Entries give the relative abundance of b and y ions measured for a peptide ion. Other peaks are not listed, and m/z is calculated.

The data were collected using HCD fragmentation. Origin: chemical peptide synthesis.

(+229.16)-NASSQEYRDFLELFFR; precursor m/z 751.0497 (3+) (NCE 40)
1086.562 [39%] "y8" | 1039.015 [11%] "b15^2" | 1009.479 [10%] "b7" | 971.535 [49%] "y7" | 954.468 [13%] "y15^2" | 918.949 [5%] "y14^2" | 891.947 [20%] "b13^2" | 846.415 [44%] "b6" | 835.405 [97%] "b12^2" | 824.466 [21%] "y6" |
770.883 [29%] "b11^2" | 717.373 [35%] "b5" | 714.341 [23%] "b10^2" | 711.382 [29%] "y5" | 703.367 [47%] "y10^2" | 640.807 [35%] "b9^2" | 589.314 [24%] "b4" | 582.340 [51%] "y4" | 502.282 [29%] "b3" | 469.256 [15%] "y3" |
415.250 [24%] "b2" | 344.213 [30%] "b1" | 322.187 [13%] "y2" | 175.119 [100%] "y1"

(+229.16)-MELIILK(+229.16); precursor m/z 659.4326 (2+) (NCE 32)
957.655 [50%] "y6" | 942.590 [43%] "b6" | 829.505 [75%] "b5" | 828.612 [51%] "y5" | 716.421 [100%] "b4" | 715.528 [62%] "y4" | 603.337 [82%] "b3" | 602.444 [97%] "y3" | 490.253 [83%] "b2" | 489.360 [76%] "y2" |
376.276 [76%] "y1" | 361.211 [51%] "b1"

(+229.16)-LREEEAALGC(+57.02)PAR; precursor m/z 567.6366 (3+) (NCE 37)
1358.694 [2%] "b10" | 1202.547 [7%] "y11" | 1198.663 [8%] "b9" | 1141.641 [3%] "b8" | 1073.504 [8%] "y10" | 1028.557 [17%] "b7" | 957.520 [9%] "b6" | 944.462 [14%] "y9" | 886.483 [8%] "b5" | 815.419 [33%] "y8" |
763.895 [15%] "b12^2" | 757.441 [3%] "b4" | 744.382 [38%] "y7" | 728.377 [3%] "b11^2" | 679.850 [34%] "b10^2" | 673.345 [45%] "y6" | 599.835 [48%] "b9^2" | 571.324 [31%] "b8^2" | 560.261 [100%] "y5" | 514.782 [58%] "b7^2" |
503.239 [15%] "y4" | 499.355 [1%] "b2" | 479.264 [30%] "b6^2" | 443.745 [42%] "b5^2" | 379.224 [27%] "b4^2" | 343.254 [6%] "b1" | 343.209 [28%] "y3" | 337.176 [2%] "y6^2" | 314.703 [10%] "b3^2" | 252.123 [2%] "y4^2" |
250.181 [13%] "b2^2" | 246.156 [2%] "y2" | 175.119 [72%] "y1" | 172.108 [2%] "y3^2"

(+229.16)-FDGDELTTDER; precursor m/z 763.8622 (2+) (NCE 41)
1352.605 [2%] "b10" | 1223.563 [5%] "b9" | 1150.486 [2%] "y10" | 1035.459 [12%] "y9" | 1007.488 [2%] "b7" | 906.441 [9%] "b6" | 863.411 [11%] "y7" | 793.357 [33%] "b5" | 734.368 [5%] "y6" | 664.314 [35%] "b4" |
621.284 [3%] "y5" | 549.287 [3%] "b3" | 520.236 [2%] "y4" | 492.266 [22%] "b2" | 419.188 [4%] "y3" | 377.239 [7%] "b1" | 304.162 [100%] "y2" | 175.119 [48%] "y1"

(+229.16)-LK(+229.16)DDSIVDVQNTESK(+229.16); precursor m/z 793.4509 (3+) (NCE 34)
1344.777 [3%] "b8" | 1248.663 [1%] "y9" | 1229.751 [1%] "b7" | 1149.595 [4%] "y8" | 1130.682 [2%] "b6" | 1034.568 [5%] "y7" | 1017.598 [3%] "b5" | 935.500 [10%] "y6" | 930.566 [3%] "b4" | 843.477 [4%] "b11^2" |
815.539 [2%] "b3" | 807.441 [23%] "y5" | 786.456 [10%] "b10^2" | 722.427 [16%] "b9^2" | 693.398 [20%] "y4" | 672.892 [100%] "b8^2" | 615.379 [20%] "b7^2" | 592.350 [20%] "y3" | 565.845 [27%] "b6^2" | 509.303 [22%] "b5^2" |
465.787 [55%] "b4^2" | 463.308 [34%] "y2" | 408.273 [24%] "b3^2" | 376.276 [16%] "y1" | 350.760 [2%] "b2^2" | 343.254 [3%] "b1"

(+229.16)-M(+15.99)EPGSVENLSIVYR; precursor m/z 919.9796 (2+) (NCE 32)
1462.754 [22%] "y13" | 1333.711 [100%] "y12" | 864.494 [22%] "y7" | 506.248 [33%] "b2" | 377.206 [22%] "b1" | 175.119 [67%] "y1"

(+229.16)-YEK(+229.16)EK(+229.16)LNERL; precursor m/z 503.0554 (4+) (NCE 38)
574.673 [100%] "b8^3" | 539.663 [22%] "y9^3" | 531.659 [44%] "b7^3" | 504.792 [22%] "b4^2" | 501.319 [22%] "y6^2" | 496.648 [11%] "y8^3" | 493.644 [33%] "b6^3" | 455.950 [33%] "b5^3" | 440.271 [11%] "b3^2" | 288.203 [33%] "y2"

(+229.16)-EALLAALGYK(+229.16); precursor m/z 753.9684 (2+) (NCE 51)
798.492 [3%] "b6" | 780.482 [1%] "y5" | 727.455 [15%] "b5" | 709.445 [3%] "y4" | 656.418 [28%] "b4" | 596.361 [7%] "y3" | 543.334 [61%] "b3" | 539.339 [5%] "y2" | 430.250 [100%] "b2" | 376.276 [15%] "y1" |
359.213 [98%] "b1"

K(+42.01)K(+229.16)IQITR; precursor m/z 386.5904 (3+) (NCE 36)
641.455 [9%] "b3" | 630.393 [68%] "y5" | 528.371 [96%] "b2" | 517.309 [97%] "y4" | 494.329 [62%] "y6^2" | 389.251 [78%] "y3" | 385.260 [6%] "b4^2" | 321.231 [19%] "b3^2" | 276.167 [46%] "y2" | 264.689 [13%] "b2^2" |
175.119 [100%] "y1"